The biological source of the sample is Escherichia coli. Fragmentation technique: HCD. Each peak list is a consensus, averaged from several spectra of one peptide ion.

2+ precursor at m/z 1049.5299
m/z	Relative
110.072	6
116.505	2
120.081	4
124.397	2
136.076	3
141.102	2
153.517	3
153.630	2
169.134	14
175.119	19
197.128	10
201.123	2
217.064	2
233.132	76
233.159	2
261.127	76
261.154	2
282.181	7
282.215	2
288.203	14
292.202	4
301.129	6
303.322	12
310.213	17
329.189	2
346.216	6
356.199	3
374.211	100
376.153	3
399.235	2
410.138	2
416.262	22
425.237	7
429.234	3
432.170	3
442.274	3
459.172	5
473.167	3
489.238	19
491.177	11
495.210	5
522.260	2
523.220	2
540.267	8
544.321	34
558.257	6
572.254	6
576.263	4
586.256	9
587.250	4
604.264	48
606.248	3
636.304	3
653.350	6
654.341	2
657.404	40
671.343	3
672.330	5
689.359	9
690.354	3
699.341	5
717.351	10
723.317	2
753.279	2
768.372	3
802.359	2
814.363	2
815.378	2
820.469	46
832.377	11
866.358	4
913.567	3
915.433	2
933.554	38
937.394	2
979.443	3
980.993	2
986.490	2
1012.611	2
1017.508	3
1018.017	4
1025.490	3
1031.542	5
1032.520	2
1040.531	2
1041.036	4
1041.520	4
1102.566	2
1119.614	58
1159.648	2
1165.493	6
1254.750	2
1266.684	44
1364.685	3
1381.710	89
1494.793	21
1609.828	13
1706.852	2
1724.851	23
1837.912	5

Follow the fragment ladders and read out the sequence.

Precursor: m/z 1049.5299; charge: 2+; neutral mass: 2097.045 Da.

y series, C-terminal end first, starting from the mass of water plus a proton (19.018):
y1 175.119: +156.101 = R
y2 288.203: +113.084 = L/I
y3 416.262: +128.059 = Q
y4 544.321: +128.059 = Q
y5 657.404: +113.083 = L/I
y6 820.469: +163.065 = Y
y7 933.554: +113.085 = L/I
y? 1119.614: +186.060 = a gap that may be W, or A + D, or E + G (this step gives no order)
y? 1266.684: +147.070 = F
y? 1381.710: +115.026 = D
y? 1494.793: +113.083 = L/I
y? 1609.828: +115.035 = D
y? 1724.851: +115.023 = D
Last y ion to MH+: 373.20 = a gap, not read here

b series, read from the N-terminus, beginning at a proton (1.007):
b2 261.127: +260.120 = a gap that may be L/I + M(+15.99), or P + Y (this step gives no order)
b3 374.211: +113.084 = L/I
b4 489.238: +115.027 = D
b5 604.264: +115.026 = D
b6 717.351: +113.087 = L/I
b7 832.377: +115.026 = D
b8 979.443: +147.066 = F

Together the steps give (260.120 Da)LDDLDF(186.060 Da)LYLQQLR, with each open stretch written as its mass. L is written for L/I.

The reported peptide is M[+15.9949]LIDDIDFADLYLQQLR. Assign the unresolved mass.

- M[+15.9949]L: calculated 260.119, observed 260.120
- AD: calculated 186.064, observed 186.060
Total: 2097.045 Da calculated, 2097.045 Da from the precursor.

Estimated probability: 99%
Fragment ions: y1 = 175.119 | y2 = 288.203 | y3 = 416.262 | y4 = 544.321 | y5 = 657.404 | y6 = 820.469 | y7 = 933.554 | y9 = 1119.614 | y10 = 1266.684 | y11 = 1381.710 | y12 = 1494.793 | y13 = 1609.828 | y14 = 1724.851 | b2 = 261.127 | b3 = 374.211 | b4 = 489.238 | b5 = 604.264 | b6 = 717.351 | b7 = 832.377 | b8 = 979.443 | y3-NH3 = 399.235 | y8-NH3 = 1031.542 | y11-NH3 = 1364.685 | y14-H2O = 1706.852 | b2-CH4SO = 197.128 | b3-CH4SO = 310.213 | b3-H2O = 356.199 | b4-CH4SO = 425.237 | b5-CH4SO = 540.267 | b5-H2O = 586.256 | b6-CH4SO = 653.350 | b6-H2O = 699.341 | b7-CH4SO = 768.372 | b7-H2O = 814.363 | b8-CH4SO = 915.433 | b9-CH4SO = 986.490 | a2 = 233.132 | a3 = 346.216 | a5 = 576.263 | a6 = 689.359 | precursor-H2O 2+ = 1040.531 | internal DDID = 459.172 | imm(F) = 120.081 | imm(Y) = 136.076 | b5-H2O isotope = 587.250 | a6 isotope = 690.354 | b7-H2O isotope = 815.378 | precursor-H2O 2+ isotope = 1041.036 | precursor-H2O 2+ 2nd isotope = 1041.520